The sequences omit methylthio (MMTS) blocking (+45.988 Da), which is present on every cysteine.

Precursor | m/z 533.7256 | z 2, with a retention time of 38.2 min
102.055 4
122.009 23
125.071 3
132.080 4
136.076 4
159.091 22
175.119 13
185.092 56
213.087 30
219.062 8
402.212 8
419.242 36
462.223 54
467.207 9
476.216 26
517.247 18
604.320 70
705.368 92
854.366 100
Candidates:
1. DPCTANPFR	confident, 99%
PTMs: only the fixed ones | Molecular formula: C44H67N13O14S2 | Precursor mass error: -0.5 ppm | Matched intensity: 76% | Observed mass: 1065.437 Da
Fragment annotation:
* 854.366 = y7
* 705.368 = y6
* 604.320 = y5
* 185.092 = a2
* 419.242 = y3
* 213.087 = b2
* 476.216 = y8++
* 175.119 = y1
* 467.207 = y8-H2O++
* 402.212 = y3-NH3

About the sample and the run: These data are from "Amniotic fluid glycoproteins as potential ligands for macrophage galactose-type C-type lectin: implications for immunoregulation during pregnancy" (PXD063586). Sample origin: Homo sapiens. Experimental condition: material: amniotic fluid. The digest was prepared with trypsin. Instrument: Orbitrap Exploris 480.